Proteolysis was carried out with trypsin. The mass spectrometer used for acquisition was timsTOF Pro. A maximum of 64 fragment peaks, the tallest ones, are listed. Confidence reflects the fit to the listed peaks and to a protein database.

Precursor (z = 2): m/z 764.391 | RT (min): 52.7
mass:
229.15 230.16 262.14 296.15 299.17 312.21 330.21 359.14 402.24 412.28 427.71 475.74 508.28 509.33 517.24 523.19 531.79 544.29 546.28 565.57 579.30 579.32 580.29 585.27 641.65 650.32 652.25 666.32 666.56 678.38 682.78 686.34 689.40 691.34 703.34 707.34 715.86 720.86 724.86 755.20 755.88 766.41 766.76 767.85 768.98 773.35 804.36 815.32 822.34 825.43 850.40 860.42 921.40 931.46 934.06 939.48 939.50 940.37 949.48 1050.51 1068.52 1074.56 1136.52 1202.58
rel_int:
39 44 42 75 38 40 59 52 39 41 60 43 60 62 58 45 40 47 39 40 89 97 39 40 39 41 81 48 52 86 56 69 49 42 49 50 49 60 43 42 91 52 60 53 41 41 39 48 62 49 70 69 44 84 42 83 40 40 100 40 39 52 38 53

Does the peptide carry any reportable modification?
No reportable modification.

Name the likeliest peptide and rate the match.
KTVMENFVAFVDK
Conf.: very strong

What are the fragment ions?
262.14 -> y2; 508.28 -> y4; 579.32 -> y5; 678.38 -> y6; 691.34 -> b12++; 703.34 -> b6; 755.88 -> precursor-NH3++; 825.43 -> y7; 850.40 -> b7; 931.46 -> b8-H2O; 939.48 -> y8; 949.48 -> b8; 1050.51 -> y9-H2O; 1068.52 -> y9